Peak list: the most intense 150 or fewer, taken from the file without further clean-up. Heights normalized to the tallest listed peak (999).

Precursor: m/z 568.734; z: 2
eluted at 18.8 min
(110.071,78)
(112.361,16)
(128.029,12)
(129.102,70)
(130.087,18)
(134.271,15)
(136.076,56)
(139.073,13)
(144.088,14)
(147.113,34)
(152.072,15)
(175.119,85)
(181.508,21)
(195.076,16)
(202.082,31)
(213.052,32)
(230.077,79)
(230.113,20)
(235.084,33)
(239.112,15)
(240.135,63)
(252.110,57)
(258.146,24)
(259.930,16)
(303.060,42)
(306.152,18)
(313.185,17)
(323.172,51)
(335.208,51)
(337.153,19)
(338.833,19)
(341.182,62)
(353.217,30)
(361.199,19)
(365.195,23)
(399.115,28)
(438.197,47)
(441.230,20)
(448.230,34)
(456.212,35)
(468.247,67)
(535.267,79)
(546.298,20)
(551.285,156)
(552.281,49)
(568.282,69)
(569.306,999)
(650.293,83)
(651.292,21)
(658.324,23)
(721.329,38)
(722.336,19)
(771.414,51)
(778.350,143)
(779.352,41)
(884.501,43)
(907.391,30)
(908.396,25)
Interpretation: DNEGADSSWR
How sure: 99%
Chemical formula: C45H65N15O20; Bonds covered: 8 of 9; Species: Drosophila melanogaster; Neutral mass: 1135.453 Da
Interpreted peaks:
- 175.119: y1
- 202.082: a2
- 213.052: b2-NH3
- 230.077: b2
- 361.199: y2
- 399.115: b4-NH3
- 448.230: y3
- 535.267: y4
- 650.293: y5
- 651.292: y5 iso1
- 721.329: y6
- 722.336: y6 iso1
- 778.350: y7
- 779.352: y7 iso1
- 907.391: y8
- 908.396: y8 iso1

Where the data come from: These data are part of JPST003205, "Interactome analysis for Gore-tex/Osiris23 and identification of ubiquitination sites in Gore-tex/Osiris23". Species sampled: Drosophila melanogaster. The study asks how the ER protein Gore-tex/Osiris23 (Gox) drives nanopore formation in Drosophila olfactory hair cuticle through ER-phagy and endocytosis. Affinity purification mass spectrometry of tagged Gox expressed in S2 cells was used to find interacting proteins, and a PTM analysis mapped Gox ubiquitination sites. Sample details: strain: Schneider 2 (S2) cells; material: cultured cells; medium: Sf-900II serum-free medium. The digest was prepared with trypsin.